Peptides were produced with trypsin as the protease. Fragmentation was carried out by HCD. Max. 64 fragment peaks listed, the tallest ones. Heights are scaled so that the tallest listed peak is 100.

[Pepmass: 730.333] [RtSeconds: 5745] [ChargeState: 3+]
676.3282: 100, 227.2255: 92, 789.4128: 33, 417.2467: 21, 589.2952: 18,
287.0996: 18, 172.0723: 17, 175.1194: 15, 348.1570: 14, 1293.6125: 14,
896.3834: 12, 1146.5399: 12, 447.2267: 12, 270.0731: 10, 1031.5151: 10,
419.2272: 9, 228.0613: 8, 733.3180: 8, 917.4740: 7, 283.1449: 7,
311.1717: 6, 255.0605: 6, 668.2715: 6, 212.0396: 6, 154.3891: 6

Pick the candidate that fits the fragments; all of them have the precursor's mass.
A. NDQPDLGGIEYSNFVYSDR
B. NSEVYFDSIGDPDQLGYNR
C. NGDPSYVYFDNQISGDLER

C
The b and y ions that match come to 1 for A, 1 for B and 13 for C.

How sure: 99%
Annotation: {"172.0723": "b2", "175.1194": "y1", "270.0731": "b3-NH3", "287.0996": "b3", "348.1570": "internal-PSY", "417.2467": "y3", "447.2267": "internal-PSYV", "589.2952": "y5", "676.3282": "y6", "733.3180": "b7", "789.4128": "y7", "896.3834": "b8", "917.4740": "y8", "1031.5151": "y9", "1146.5399": "y10", "1293.6125": "y11"}